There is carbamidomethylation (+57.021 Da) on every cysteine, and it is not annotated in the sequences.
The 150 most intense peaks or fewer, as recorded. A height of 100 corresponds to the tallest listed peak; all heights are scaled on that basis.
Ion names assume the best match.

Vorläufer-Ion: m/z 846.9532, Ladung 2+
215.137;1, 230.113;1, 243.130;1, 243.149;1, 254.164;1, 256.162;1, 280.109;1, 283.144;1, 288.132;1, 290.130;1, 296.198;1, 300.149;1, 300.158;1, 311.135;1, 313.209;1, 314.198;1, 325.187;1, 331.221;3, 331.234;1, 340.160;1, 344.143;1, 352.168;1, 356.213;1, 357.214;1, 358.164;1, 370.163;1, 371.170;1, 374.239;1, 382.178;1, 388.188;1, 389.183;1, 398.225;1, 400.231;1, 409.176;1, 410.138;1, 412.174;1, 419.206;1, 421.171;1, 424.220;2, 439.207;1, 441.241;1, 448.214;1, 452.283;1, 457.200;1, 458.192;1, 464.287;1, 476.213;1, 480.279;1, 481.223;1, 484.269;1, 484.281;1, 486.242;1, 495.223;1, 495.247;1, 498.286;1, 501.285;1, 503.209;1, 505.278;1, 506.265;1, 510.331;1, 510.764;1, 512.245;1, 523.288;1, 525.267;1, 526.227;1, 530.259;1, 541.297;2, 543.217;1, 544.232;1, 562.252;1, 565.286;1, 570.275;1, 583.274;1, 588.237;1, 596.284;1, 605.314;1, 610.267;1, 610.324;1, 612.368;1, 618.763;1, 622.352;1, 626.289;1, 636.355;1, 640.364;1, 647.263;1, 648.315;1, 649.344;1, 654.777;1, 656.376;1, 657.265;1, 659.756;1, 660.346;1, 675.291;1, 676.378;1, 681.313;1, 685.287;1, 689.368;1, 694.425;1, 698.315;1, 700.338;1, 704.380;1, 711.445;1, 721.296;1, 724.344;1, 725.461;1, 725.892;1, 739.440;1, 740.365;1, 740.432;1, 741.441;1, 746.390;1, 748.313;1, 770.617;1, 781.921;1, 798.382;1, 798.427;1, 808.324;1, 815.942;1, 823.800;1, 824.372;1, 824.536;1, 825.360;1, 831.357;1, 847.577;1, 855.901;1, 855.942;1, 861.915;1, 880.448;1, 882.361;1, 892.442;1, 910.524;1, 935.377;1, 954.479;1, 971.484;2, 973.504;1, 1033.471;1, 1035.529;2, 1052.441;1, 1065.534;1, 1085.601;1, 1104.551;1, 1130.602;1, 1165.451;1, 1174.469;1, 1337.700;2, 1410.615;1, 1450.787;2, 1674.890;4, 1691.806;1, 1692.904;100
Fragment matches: 331.221 -> y2 +RR; 954.479 -> y7; 605.314 -> y10++ +GVV; 1337.700 -> y11 +Q; 1450.787 -> y12 +I; 725.892 -> y12++; 243.130 -> b2 +LE; 356.213 -> b3 +I; 484.281 -> b4 +Q; 541.297 -> b5 +G; 640.364 -> b6 +V; 739.440 -> b7 +V; 313.209 -> y2-H2O; 314.198 -> y2-NH3; 824.372 -> y6-NH3; 1035.529 -> y8-H2O; 660.346 -> y11-H2O++; 523.288 -> b5-H2O; 622.352 -> b6-H2O; 215.137 -> a2; 612.368 -> a6; 711.445 -> a7; 1692.904 -> parent; 357.214 -> b3 iso1
Sequences that fit:
#1 LEIQGVVLTMYDRR, 0.90
Modified residues: none
Monoisotopic mass: 1691.9029 Da
Precursor mass error: -6.5 ppm
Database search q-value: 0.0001
Protein match: Chromosome partitioning protein ParA (parA, B8GW31)
Observed mass: 1691.892 Da

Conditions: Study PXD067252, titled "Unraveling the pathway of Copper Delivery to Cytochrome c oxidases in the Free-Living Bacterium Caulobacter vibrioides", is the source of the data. The sample originates from Caulobacter vibrioides NA1000. The sample: strain: NA1000; material: whole cells. Proteolysis: trypsin. Data were collected on timsTOF Pro.